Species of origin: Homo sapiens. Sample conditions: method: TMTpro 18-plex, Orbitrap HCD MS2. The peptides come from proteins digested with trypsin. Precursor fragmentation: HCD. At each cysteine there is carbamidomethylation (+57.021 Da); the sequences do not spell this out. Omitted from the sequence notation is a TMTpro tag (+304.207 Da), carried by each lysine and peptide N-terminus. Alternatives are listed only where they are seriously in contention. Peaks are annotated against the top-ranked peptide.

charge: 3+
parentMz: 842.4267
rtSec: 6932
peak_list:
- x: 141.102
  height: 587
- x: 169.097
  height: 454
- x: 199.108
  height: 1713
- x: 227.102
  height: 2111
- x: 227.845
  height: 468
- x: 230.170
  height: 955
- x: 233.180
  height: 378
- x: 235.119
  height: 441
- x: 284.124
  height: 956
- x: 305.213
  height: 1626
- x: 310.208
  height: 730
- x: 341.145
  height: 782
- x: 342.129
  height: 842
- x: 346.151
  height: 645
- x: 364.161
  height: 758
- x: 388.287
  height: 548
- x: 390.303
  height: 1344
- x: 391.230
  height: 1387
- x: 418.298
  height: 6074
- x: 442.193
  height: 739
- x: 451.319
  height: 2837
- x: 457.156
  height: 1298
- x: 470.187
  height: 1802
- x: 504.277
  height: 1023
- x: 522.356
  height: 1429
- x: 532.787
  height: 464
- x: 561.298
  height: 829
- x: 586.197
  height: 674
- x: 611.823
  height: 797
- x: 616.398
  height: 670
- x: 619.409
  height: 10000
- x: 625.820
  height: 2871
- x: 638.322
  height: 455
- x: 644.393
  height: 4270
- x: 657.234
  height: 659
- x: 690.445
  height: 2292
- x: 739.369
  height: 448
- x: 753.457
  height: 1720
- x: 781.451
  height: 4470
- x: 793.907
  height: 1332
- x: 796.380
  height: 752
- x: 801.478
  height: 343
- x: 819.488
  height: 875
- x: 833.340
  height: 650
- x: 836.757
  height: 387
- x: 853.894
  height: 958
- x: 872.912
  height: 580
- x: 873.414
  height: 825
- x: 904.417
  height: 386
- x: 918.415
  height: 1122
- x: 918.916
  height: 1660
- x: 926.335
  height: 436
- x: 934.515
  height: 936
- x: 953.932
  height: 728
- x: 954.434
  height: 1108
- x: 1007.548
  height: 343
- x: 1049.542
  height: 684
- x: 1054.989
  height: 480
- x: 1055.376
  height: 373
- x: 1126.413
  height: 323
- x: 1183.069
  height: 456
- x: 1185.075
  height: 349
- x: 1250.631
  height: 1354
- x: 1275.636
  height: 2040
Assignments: 451.319 (y1 +K) | 522.356 (y2 +A) | 619.409 (y3 +P) | 310.208 (y3^2) | 690.445 (y4 +A) | 819.488 (y5 +E) | 934.515 (y6 +D) | 1049.542 (y7 +D) | 1275.636 (y9 +PE) | 638.322 (y9^2) | 872.912 (y14^2) | 418.298 (b1 +L) | 644.393 (b3 +PE) | 781.451 (b4 +H) | 391.230 (b4^2) | 1007.548 (b6 +PE) | 504.277 (b6^2) | 532.787 (b7^2 +G) | 561.298 (b8^2 +G) | 1250.631 (b9 +E) | 625.820 (b9^2) | 796.380 (b12^2 +PED) | 853.894 (b13^2 +D) | 918.415 (b14^2 +E) | 953.932 (b15^2 +A) | 801.478 (y5-H2O) | 390.303 (a1) | 616.398 (a3) | 753.457 (a4) | 836.757 (p-NH3^3) | 141.102 (internal AP-CO) | 169.097 (internal AP) | 199.108 (internal PE-CO) | 227.102 (internal PE) | 235.119 (internal HP) | 284.124 (internal PEG) | 341.145 (internal PEGG) | 342.129 (internal PED) | 346.151 (internal PEH-H2O) | 364.161 (internal PEH) | 457.156 (internal PEDD) | 470.187 (internal PEGGE) | 586.197 (internal PEDDE) | 657.234 (internal PEDDEA) | 305.213 (whole tag) | 873.414 (y14^2 iso1) | 918.916 (b14^2 iso1) | 954.434 (b15^2 iso1)
Best match: LPEHPEGGEPEDDEAPAK - firm, 99%
Mods: only the fixed ones
Elemental formula: C97[13C]14H171N23[15N]4O39
Mass error: +0.2 ppm
Matched intensity: 89%
Cleavages seen: 14 of 17
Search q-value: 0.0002
Species: Homo sapiens
Precursor neutral mass: 2524.258 Da
Residues the ladder does not order: P2-E3, P5-E6, P10-E11